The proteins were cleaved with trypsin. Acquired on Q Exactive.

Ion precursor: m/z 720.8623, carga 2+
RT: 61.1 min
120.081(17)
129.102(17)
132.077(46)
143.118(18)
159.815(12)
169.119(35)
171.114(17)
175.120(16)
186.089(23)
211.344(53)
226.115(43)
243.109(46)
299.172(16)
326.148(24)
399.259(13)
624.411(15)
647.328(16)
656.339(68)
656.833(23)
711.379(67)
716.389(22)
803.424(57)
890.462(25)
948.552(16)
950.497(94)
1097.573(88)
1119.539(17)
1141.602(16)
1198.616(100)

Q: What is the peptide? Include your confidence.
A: NQTFFSALEVER (confidence 0.99)

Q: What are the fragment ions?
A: 120.081 -> imm(F) | 175.120 -> y1 | 243.109 -> b2 | 326.148 -> b3-H2O | 716.389 -> y6 | 803.424 -> y7 | 950.497 -> y8 | 1097.573 -> y9 | 1119.539 -> b10-H2O | 1198.616 -> y10

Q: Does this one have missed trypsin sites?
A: None present.

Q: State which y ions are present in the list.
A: y1, y6, y7, y8, y9 and y10.

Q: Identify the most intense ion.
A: Assignment for m/z 1198.616: y10, i.e. the last 10 residues (TFFSALEVER), charge 1+.

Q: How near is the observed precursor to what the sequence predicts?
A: Computed m/z 720.8595, giving +3.9 ppm error.